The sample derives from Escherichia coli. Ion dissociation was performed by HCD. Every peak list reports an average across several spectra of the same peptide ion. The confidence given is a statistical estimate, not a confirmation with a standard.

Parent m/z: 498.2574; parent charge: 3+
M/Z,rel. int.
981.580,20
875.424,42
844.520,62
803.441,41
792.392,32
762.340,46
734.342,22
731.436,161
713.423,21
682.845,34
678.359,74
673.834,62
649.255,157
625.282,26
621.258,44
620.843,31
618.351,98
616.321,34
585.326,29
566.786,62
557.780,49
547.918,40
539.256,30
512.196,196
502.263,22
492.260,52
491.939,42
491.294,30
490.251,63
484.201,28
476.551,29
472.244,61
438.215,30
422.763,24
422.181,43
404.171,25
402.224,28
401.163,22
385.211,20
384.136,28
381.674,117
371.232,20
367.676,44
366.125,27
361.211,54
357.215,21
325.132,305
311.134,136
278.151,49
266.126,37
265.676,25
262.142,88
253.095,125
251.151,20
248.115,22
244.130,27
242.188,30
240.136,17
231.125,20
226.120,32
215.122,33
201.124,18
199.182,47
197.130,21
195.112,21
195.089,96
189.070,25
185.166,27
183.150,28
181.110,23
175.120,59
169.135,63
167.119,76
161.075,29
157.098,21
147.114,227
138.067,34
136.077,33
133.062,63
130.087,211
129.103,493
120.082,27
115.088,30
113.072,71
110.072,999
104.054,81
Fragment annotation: y_1 +K 147.11, y_2 +D 262.14, y_3 +V 361.21, y_3^2 181.11, y_4 +E 490.25, y_5 +K 618.35, y_6 +L 731.44, y_7 +L 844.52, y_7^2 422.76, y_8 +H 981.58, y_8^2 491.29, y_10^2 +MQ 620.84, y_11^2 +D 678.36, b_2 +HD 253.10, b_3 +M 384.14, b_4 +Q 512.20, b_5 +H 649.26, b_5^2 325.13, b_6 +L 762.34, b_6^2 381.67, b_7 +L 875.42, b_7^2 438.22, b_8^2 +K 502.26, b_9^2 +E 566.79, b_10^2 +V 616.32, b_11^2 +D 673.83, y_1-H2O 129.10, y_1-NH3 130.09, y_2-H2O 244.13, y_4-H2O 472.24, y_6-H2O 713.42, y_6-H2O^2 357.22, b_3-H2O 366.13, b_9-H2O^2 557.78, a_4 484.20, a_5 621.26, a_6 734.34, precursor-H2O^3 492.26, internal-LK 242.19, internal-HL 251.15, internal-QH 266.13, internal-LKE 371.23, immonium M 104.05, immonium H 110.07
Likeliest peptide: HDMQHLLKEVDK (prob. 99%)
Formula: C64H105N19O20S
Organism: Escherichia coli
Order not shown by the fragments: none